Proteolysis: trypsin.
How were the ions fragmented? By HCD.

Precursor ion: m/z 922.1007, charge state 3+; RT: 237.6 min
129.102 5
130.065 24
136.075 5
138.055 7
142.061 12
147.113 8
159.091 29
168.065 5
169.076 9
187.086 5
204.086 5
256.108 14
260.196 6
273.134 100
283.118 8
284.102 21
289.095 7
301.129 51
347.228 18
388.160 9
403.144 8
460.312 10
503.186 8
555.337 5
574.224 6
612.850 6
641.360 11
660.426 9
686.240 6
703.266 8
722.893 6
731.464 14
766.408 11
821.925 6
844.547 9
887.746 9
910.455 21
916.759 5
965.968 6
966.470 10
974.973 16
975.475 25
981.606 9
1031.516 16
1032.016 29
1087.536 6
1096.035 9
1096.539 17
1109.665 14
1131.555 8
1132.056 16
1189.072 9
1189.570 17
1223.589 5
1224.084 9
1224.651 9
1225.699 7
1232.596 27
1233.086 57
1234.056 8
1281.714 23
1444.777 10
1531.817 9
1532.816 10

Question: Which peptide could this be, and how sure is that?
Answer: NWSDAELEC[+57.0215]QSYGN[+0.9840]GAHLASILSLK (prob. 0.99)

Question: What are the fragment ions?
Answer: {"y1-18": 129.102, "Y immonium": 136.075, "y1": 147.113, "W immonium": 159.091, "y2": 260.196, "a2": 273.134, "b2-18": 283.118, "b2-17": 284.102, "C[+57.0215]Q internal": 289.095, "b2": 301.129, "y3": 347.228, "b3": 388.160, "SDAE internal": 403.144, "y4": 460.312, "b4": 503.186, "y11^2": 555.337, "b5": 574.224, "y12^2": 612.850, "y13^2": 641.360, "y6": 660.426, "b6-17": 686.240, "b6": 703.266, "y14^2": 722.893, "y7": 731.464, "y15^2": 766.408, "y16-17^2": 821.925, "y8": 844.547, "y17^2": 910.455, "y18-18^2": 965.968, "y18-18^2 iso1": 966.470, "y18^2": 974.973, "y18^2 iso1": 975.475, "y9": 981.606, "y19^2": 1031.516, "y19^2 iso1": 1032.016, "y20^2": 1096.035, "y20^2 iso1": 1096.539, "y11": 1109.665, "y21^2": 1131.555, "y21^2 iso1": 1132.056, "y22^2": 1189.072, "y22^2 iso1": 1189.570, "y23-18^2": 1223.589, "y23-18^2 iso1": 1224.084, "y13": 1281.714, "y14": 1444.777, "y15": 1531.817, "y15 iso1": 1532.816}

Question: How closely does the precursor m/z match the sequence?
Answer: The expected m/z is 922.1009, making the error -0.3 ppm.